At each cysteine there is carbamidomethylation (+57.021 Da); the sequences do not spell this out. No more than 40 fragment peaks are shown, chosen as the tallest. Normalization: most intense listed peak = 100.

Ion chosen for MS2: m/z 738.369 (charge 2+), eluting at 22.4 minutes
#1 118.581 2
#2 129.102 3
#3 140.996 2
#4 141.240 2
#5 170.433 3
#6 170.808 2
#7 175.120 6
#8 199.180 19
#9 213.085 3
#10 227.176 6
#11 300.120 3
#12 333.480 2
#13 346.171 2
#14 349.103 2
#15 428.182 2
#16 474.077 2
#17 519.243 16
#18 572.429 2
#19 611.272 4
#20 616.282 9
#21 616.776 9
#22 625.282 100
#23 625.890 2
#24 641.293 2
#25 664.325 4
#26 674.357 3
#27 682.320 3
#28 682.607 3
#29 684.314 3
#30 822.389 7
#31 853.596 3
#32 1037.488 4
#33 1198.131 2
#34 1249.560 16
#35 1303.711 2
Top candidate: LIPDSQGTSCNKR 90%
Formula: C59H102N20O22S
Explained intensity: 78%
Source protein: Sucrose synthase (MARPO_0122s0057, A0A2R6W9W3)
Protein's organism: Marchantia polymorpha
Fragment ions: 175.120 (y1), 199.180 (a2), 213.085 (int PD), 227.176 (b2), 300.120 (int PDS), 519.243 (y9²⁺), 616.282 (y11-H2O²⁺), 616.776 (y11-NH3²⁺), 625.282 (y11²⁺), 664.325 (y5), 822.389 (y7), 1037.488 (y9), 1249.560 (y11)

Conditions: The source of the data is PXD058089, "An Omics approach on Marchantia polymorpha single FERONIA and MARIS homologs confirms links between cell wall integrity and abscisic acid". Sample source (organism): Marchantia polymorpha. Recorded for this sample: run type: fraction series; material: thallus with rhizoids; pooled conditions: Tak-1, Tak-2, Mpfer-1, Mpmri-1; extract: strong cation exchange fractionation; fraction: SCX fraction 8. The peptides come from proteins digested with trypsin. Which instrument and fragmentation? Q Exactive Plus and HCD.